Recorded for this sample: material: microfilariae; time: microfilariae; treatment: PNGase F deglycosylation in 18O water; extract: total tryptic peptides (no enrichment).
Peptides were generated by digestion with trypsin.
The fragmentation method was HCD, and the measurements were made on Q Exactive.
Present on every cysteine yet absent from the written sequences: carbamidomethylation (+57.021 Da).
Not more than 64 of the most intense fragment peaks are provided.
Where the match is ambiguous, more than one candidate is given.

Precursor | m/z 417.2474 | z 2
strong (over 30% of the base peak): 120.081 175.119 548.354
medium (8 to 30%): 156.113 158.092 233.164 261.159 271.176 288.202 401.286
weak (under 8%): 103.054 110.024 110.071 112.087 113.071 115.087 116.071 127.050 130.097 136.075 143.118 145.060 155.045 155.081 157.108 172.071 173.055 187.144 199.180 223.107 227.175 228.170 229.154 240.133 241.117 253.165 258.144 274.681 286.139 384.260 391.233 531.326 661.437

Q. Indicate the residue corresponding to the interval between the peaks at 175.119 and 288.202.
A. They sit 113.083 apart, and that matches leucine or isoleucine (L/I) (residue mass 113.084).

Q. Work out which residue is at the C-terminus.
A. Arginine, i.e. R.

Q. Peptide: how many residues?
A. Peptide length = 7 residues.

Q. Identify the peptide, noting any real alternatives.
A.
- DGIFILR (confidence 99%)

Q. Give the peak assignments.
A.
m/z 112.087: imm R-NH3
m/z 120.081: imm F
m/z 145.060: a2
m/z 155.045: b2-H2O
m/z 157.108: y1-H2O
m/z 158.092: y1-NH3
m/z 173.055: b2
m/z 175.119: y1
m/z 199.180: int. IL-CO
m/z 227.175: int. IL
m/z 233.164: int. IF-CO
m/z 258.144: a3
m/z 261.159: int. IF
m/z 271.176: y2-NH3
m/z 274.681: y4++
m/z 286.139: b3
m/z 288.202: y2
m/z 384.260: y3-NH3
m/z 401.286: y3
m/z 531.326: y4-NH3
m/z 548.354: y4
m/z 661.437: y5

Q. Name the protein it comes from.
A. Innexin (Bma-inx-13, A0A4E9FKJ5), residues 337 to 343; it is shared, with other genes numbering 2.